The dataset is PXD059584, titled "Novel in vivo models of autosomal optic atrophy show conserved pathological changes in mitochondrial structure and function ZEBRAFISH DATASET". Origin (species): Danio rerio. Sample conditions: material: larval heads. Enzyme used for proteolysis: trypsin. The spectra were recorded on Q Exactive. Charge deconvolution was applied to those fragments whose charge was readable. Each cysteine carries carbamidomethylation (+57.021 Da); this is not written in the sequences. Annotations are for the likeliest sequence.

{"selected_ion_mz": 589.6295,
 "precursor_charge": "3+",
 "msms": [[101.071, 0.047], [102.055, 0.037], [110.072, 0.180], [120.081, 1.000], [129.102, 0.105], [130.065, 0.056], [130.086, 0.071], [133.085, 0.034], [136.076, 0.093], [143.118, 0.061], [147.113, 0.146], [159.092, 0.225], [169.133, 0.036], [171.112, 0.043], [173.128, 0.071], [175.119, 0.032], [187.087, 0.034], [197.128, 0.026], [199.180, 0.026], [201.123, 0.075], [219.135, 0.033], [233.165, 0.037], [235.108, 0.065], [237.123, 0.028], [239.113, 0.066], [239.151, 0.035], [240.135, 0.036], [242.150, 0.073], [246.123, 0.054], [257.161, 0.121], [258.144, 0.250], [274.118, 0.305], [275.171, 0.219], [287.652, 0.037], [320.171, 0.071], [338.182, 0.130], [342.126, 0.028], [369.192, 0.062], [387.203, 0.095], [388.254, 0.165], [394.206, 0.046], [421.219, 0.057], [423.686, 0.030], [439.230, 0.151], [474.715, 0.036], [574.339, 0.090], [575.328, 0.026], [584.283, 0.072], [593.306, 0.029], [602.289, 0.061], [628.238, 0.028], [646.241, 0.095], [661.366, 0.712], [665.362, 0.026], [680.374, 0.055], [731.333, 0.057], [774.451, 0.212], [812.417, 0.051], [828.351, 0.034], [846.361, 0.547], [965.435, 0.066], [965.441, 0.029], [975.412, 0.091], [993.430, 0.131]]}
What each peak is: 101.071: imm. Q | 102.055: imm. E | 110.072: imm. H | 120.081: imm. F | 129.102: y1-H2O | 130.086: y1-NH3 | 136.076: imm. Y | 147.113: y1 | 159.092: imm. W | 173.128: a2 | 201.123: b2 | 239.113: int HT | 242.150: int IQ | 246.123: int SW-CO | 257.161: y2-H2O | 258.144: y2-NH3 | 274.118: int SW | 275.171: y2 | 320.171: b3-H2O | 338.182: b3 | 369.192: int LSW-H2O | 387.203: int LSW | 388.254: y3 | 421.219: b4-H2O | 423.686: b7^2 | 439.230: b4 | 574.339: y4 | 584.283: b5-H2O | 602.289: b5 | 661.366: y5 | 731.333: b6 | 774.451: y6 | 828.351: b7-H2O | 846.361: b7 | 965.435: a8 | 975.412: b8-H2O | 993.430: b8
Ranked matches: {"SIHTYEDFLSWIQK": "99%"}
Molecular formula: C83H119N19O24
Error: -0.5 ppm
Intensity explained: 85%
Bonds covered: 12 of 13
Taxon: Danio rerio
Neutral mass: 1765.867 Da
Residues whose order the peaks leave open: S1-I2